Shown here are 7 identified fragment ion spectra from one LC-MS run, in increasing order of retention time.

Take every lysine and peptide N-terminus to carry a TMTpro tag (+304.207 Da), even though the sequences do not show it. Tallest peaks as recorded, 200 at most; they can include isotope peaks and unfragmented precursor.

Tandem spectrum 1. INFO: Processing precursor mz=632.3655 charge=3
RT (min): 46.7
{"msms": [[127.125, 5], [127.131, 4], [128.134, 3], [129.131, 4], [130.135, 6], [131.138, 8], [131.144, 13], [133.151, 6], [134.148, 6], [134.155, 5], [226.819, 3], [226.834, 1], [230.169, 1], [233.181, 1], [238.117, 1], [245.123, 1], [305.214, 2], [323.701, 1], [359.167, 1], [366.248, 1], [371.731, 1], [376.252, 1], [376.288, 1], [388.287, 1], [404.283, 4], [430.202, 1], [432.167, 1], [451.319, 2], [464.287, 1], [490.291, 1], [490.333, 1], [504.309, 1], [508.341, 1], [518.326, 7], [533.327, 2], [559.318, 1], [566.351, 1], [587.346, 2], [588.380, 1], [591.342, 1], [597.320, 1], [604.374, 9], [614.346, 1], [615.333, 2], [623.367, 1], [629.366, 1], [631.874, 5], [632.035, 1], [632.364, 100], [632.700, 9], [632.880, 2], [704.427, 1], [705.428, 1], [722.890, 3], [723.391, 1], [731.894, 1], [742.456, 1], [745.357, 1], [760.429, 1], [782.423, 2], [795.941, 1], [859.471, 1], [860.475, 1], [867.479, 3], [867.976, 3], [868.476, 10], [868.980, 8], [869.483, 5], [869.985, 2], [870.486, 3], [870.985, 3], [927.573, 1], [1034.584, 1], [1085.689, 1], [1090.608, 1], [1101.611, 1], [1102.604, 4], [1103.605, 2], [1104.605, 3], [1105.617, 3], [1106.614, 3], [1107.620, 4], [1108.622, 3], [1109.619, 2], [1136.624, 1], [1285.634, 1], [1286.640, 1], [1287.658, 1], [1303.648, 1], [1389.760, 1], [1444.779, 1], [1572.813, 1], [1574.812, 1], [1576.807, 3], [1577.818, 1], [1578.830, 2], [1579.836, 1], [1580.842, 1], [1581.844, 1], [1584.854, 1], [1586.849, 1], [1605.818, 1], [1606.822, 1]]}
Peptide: AGGRLPASVSEDK, probability 0.90
Mods: only the fixed ones
Theoretical neutral mass: 1894.0769 Da
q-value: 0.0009
Source protein: Type II secretion system protein GspG C-terminal domain-containing protein (Bd0224, Q6MR74)
Location: 95-107
Observed mass: 1894.075 Da
Peaks accounted for: 632.364 (precursor(3+)), 131.144 (reporter), 632.700 (precursor(3+) 13C), 131.138 (reporter), 134.148 (reporter), 130.135 (reporter), 133.151 (reporter), 134.155 (reporter), 127.125 (reporter), 127.131 (reporter), 129.131 (reporter), 128.134 (reporter), 722.890 (b12(2+)), 451.319 (y1), 305.214 (intact tag), 782.423 (y4), 323.701 (b4(2+)), 742.456 (b5-17), 629.366 (b4-17), 376.252 (b1), 1444.779 (b12), 1136.624 (y8), 723.391 (b12(2+) 13C), 760.429 (y12(2+)), 566.351 (y2), 490.291 (b3), 927.573 (b7), 464.287 (b7(2+)), 371.731 (b5-17(2+))

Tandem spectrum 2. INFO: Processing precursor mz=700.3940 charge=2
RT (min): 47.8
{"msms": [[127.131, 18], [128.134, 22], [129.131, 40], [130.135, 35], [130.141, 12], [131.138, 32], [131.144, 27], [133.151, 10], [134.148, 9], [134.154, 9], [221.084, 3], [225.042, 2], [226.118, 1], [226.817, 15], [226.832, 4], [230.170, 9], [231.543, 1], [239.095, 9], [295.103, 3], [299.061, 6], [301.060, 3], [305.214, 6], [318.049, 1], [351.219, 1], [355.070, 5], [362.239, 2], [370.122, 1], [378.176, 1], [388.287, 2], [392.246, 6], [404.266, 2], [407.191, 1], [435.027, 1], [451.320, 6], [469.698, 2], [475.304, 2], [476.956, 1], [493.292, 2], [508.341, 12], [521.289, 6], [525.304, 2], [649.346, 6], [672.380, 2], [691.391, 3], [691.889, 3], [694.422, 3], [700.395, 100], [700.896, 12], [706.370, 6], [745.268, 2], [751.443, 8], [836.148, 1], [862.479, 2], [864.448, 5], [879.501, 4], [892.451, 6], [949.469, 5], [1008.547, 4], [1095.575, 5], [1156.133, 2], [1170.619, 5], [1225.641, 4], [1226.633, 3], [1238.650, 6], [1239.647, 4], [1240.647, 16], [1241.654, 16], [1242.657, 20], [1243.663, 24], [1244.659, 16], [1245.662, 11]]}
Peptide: SEQGWGK, probability 0.99
Mods: only the fixed ones
Theoretical neutral mass: 1398.7753 Da
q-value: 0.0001
Source protein: Zinc/iron-chelating domain-containing protein (Bd0554, Q6MQC1)
Location: 145-151
Observed mass: 1398.773 Da
Peaks accounted for: 700.395 (precursor(2+)), 129.131 (reporter), 130.135 (reporter), 131.138 (reporter), 131.144 (reporter), 128.134 (reporter), 127.131 (reporter), 700.896 (precursor(2+) 13C), 130.141 (reporter), 508.341 (y2), 133.151 (reporter), 134.154 (reporter), 134.148 (reporter), 751.443 (y4), 706.370 (b4), 521.289 (b2), 649.346 (b3), 892.451 (b5), 305.214 (intact tag), 451.320 (y1), 392.246 (b1), 864.448 (a5), 949.469 (b6), 1008.547 (y6), 879.501 (y5), 691.391 (precursor-18(2+)), 694.422 (y3), 691.889 (precursor-18(2+) 13C), 862.479 (y5-17), 493.292 (a2)

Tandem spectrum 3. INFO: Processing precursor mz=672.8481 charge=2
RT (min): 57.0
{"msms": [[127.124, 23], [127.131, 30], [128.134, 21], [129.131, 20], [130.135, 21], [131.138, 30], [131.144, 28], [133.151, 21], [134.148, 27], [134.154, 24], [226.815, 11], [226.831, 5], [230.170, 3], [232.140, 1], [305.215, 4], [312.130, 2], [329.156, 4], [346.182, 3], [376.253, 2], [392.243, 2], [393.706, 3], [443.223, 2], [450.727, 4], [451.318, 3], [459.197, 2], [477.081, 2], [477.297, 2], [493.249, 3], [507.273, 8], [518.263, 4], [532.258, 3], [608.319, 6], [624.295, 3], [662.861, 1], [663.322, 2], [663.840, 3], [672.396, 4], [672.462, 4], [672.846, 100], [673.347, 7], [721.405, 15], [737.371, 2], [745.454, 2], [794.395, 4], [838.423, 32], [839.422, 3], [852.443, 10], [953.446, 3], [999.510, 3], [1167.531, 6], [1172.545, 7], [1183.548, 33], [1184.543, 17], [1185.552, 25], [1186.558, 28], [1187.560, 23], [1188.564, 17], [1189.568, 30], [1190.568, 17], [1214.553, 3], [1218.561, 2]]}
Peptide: SDTLMFNGR, probability 0.99
Mods: only the fixed ones
Theoretical neutral mass: 1343.6828 Da
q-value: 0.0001
Source protein: Lipoprotein (Bd3410, Q6MHX4)
Location: 97-105
Observed mass: 1343.682 Da
Peaks accounted for: 672.846 (precursor(2+)), 838.423 (y7), 131.138 (reporter), 127.131 (reporter), 131.144 (reporter), 134.148 (reporter), 134.154 (reporter), 127.124 (reporter), 128.134 (reporter), 133.151 (reporter), 130.135 (reporter), 129.131 (reporter), 721.405 (b4), 852.443 (b5), 507.273 (b2), 673.347 (precursor(2+) 13C), 608.319 (b3), 329.156 (y3-17), 305.215 (intact tag), 346.182 (y3), 953.446 (y8), 493.249 (y4), 839.422 (y7 13C), 624.295 (y5), 999.510 (b6), 663.840 (precursor-18(2+)), 737.371 (y6), 392.243 (b1), 232.140 (y2)

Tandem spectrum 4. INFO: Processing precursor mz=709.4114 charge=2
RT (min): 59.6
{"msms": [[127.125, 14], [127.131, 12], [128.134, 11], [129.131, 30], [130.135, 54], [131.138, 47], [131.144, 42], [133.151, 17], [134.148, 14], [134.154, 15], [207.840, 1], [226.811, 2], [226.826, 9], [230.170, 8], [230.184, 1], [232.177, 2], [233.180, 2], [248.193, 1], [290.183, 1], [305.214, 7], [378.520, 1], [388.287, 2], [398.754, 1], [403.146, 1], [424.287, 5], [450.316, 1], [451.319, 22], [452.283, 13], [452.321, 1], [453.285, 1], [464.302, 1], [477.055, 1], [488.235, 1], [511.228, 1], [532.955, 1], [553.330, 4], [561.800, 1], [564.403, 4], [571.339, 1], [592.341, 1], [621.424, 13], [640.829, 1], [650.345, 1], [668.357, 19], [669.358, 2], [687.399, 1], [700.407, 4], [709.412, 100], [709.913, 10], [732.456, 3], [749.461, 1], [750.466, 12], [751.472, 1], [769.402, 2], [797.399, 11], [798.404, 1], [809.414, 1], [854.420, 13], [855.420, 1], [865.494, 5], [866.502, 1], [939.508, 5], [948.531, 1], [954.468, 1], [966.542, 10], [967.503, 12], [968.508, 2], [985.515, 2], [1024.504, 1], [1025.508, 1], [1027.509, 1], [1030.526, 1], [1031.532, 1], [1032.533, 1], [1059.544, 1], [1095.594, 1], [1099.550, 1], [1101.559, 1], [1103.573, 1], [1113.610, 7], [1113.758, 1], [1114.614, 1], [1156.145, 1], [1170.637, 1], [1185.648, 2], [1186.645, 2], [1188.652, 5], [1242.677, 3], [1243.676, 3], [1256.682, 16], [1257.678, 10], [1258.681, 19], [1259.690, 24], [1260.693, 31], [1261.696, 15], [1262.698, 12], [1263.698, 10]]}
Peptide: FTDEGIK, probability 0.99
Mods: only the fixed ones
Theoretical neutral mass: 1416.8110 Da
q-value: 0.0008
Source protein: Lon protease 2 (lon2, Q6MGP8)
Location: 529-535
Observed mass: 1416.808 Da
Peaks accounted for: 709.412 (precursor(2+)), 130.135 (reporter), 131.138 (reporter), 131.144 (reporter), 129.131 (reporter), 451.319 (y1), 668.357 (b3), 133.151 (reporter), 134.154 (reporter), 127.125 (reporter), 134.148 (reporter), 854.420 (b5), 452.283 (b1), 621.424 (y3), 750.466 (y4), 967.503 (b6), 127.131 (reporter), 128.134 (reporter), 797.399 (b4), 709.913 (precursor(2+) 13C), 966.542 (y6), 305.214 (intact tag), 424.287 (a1), 939.508 (a6), 865.494 (y5), 700.407 (precursor-18(2+)), 553.330 (b2), 564.403 (y2), 732.456 (y4-18), 769.402 (a4), 669.358 (b3 13C), 968.508 (b6 13C), 855.420 (b5 13C), 453.285 (b1 13C), 751.472 (y4 13C), 798.404 (b4 13C), 948.531 (y6-18), 452.321 (y1 13C), 403.146 (internal TDEG), 650.345 (b3-18), 866.502 (y5 13C)

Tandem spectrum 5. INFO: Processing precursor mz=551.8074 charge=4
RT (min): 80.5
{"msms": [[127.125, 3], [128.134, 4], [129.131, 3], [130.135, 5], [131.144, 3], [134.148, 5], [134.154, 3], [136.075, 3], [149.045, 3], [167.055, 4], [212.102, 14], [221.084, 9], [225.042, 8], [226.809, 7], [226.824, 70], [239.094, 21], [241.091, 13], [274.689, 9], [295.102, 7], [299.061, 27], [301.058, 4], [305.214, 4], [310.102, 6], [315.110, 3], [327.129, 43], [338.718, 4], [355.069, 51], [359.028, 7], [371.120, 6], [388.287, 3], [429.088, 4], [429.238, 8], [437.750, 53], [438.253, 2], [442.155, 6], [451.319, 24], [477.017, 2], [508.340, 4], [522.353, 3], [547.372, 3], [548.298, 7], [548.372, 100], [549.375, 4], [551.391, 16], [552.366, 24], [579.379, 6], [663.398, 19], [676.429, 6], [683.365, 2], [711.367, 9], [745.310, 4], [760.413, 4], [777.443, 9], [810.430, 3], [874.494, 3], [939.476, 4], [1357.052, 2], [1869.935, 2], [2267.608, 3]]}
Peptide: ENYVEFTEVLPAGK, probability 0.90
Mods: only the fixed ones
Theoretical neutral mass: 2203.2022 Da
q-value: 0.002
Source protein: Signal peptidase I (lepB, Q6MPK1)
Location: 157-170
Observed mass: 2203.200 Da
Peaks accounted for: 451.319 (y1), 711.367 (b3), 548.298 (b2), 676.429 (y4), 579.379 (y3), 130.135 (reporter), 134.148 (reporter), 128.134 (reporter), 508.340 (y2), 338.718 (y4(2+)), 939.476 (b5), 305.214 (intact tag), 136.075 (imm. Y), 127.125 (reporter), 131.144 (reporter), 129.131 (reporter), 810.430 (b4), 134.154 (reporter), 683.365 (a3)

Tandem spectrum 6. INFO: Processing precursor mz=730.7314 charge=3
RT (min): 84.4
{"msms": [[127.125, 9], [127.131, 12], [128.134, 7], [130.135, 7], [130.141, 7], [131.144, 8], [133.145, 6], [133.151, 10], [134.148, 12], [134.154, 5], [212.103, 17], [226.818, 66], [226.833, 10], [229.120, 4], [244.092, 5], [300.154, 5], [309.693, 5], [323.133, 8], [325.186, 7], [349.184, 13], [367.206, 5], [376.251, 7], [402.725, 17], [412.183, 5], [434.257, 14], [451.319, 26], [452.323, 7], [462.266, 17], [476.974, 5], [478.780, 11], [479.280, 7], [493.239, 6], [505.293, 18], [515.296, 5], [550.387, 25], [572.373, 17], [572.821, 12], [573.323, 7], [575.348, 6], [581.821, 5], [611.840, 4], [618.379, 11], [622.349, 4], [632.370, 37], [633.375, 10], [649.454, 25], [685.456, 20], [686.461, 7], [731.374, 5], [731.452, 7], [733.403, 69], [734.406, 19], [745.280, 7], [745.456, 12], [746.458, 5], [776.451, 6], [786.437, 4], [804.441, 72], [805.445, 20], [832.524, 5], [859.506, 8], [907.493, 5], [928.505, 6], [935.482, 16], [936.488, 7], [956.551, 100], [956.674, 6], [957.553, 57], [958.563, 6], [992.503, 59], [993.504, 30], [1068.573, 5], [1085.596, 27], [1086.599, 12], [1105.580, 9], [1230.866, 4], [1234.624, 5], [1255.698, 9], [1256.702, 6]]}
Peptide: EALDAMGIEPNIGLISSR, probability 0.99
Mods: only the fixed ones
Theoretical neutral mass: 2189.1687 Da
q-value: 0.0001
Source protein: RNA polymerase sigma factor (rp32, Q6MI57)
Location: 231-248
Observed mass: 2189.172 Da
Peaks accounted for: 956.551 (y9), 804.441 (b5), 733.403 (b4), 992.503 (b7), 957.553 (y9 13C), 632.370 (y6), 993.504 (b7 13C), 1085.596 (y10), 805.445 (b5 13C), 734.406 (b4 13C), 505.293 (b2), 462.266 (y4), 212.103 (internal PN), 935.482 (b6), 434.257 (b1), 349.184 (y3), 134.148 (reporter), 1086.599 (y10 13C), 127.131 (reporter), 745.456 (y7), 618.379 (b3), 478.780 (y9(2+)), 633.375 (y6 13C), 133.151 (reporter), 1105.580 (b8), 127.125 (reporter), 1255.698 (y12), 859.506 (y8), 131.144 (reporter), 130.135 (reporter), 130.141 (reporter), 479.280 (y9(2+) 13C), 325.186 (internal PNI), 936.488 (b6 13C), 128.134 (reporter), 958.563 (y9 13C2), 776.451 (a5), 133.145 (reporter), 575.348 (y5), 1256.702 (y12 13C), 134.154 (reporter), 1068.573 (y10-17), 907.493 (a6), 300.154 (internal ALD), 746.458 (y7 13C), 1234.624 (b9), 786.437 (b5-18), 229.120 (internal LD)
Likely co-fragmented peptide: APVIFDNTVQVSVSPANEVVVK/4 at m/z 730.92, with 451.319 (y1), 550.387 (y2), 572.373 (b3), 649.454 (y3), 685.456 (b4), 832.524 (b5)

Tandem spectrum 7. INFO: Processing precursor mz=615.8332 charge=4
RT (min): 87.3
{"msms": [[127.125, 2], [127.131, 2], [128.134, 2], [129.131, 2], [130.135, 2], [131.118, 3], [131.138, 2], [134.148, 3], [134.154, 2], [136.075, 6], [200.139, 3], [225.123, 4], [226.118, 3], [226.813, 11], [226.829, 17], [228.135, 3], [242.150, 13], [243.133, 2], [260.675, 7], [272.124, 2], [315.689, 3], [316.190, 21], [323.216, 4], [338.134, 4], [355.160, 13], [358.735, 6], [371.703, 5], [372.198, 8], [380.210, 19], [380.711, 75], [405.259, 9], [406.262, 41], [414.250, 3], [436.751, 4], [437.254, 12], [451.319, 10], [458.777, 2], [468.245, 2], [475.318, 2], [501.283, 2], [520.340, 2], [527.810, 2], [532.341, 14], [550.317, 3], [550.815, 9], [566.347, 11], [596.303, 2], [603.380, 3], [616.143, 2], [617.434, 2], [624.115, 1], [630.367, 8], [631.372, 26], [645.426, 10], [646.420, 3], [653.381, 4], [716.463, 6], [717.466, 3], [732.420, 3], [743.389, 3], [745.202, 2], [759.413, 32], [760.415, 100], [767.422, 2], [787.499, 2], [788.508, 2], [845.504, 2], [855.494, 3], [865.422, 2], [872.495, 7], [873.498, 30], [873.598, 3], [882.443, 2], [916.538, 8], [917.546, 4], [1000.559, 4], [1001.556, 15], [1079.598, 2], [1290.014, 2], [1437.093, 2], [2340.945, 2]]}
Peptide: GLGIAAEYIEGSLDNSDK, probability 0.90
Mods: only the fixed ones
Theoretical neutral mass: 2459.3041 Da
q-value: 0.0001
Source protein: Porin (Bd0574, Q6MQA4)
Location: 314-331
Observed mass: 2459.304 Da
Peaks accounted for: 532.341 (b3), 566.347 (y2), 645.426 (b4), 451.319 (y1), 916.538 (b7), 136.075 (imm. Y), 716.463 (b5), 653.381 (y3), 917.546 (b7 13C), 134.148 (reporter), 717.466 (b5 13C), 767.422 (y4), 787.499 (b6), 131.138 (reporter), 127.125 (reporter), 127.131 (reporter), 130.135 (reporter), 865.422 (y5-17), 617.434 (a4), 129.131 (reporter), 1079.598 (b8), 128.134 (reporter), 882.443 (y5), 134.154 (reporter), 475.318 (b2), 788.508 (b6 13C)

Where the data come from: Source organism: Bdellovibrio bacteriovorus HD100. The sample: strain: HD100 and K-12 MG1655; material: cell pellet; genotype: wild type; medium: Ca/HEPES buffer. The digestion used trypsin. Acquisition instrument: Orbitrap Fusion Lumos.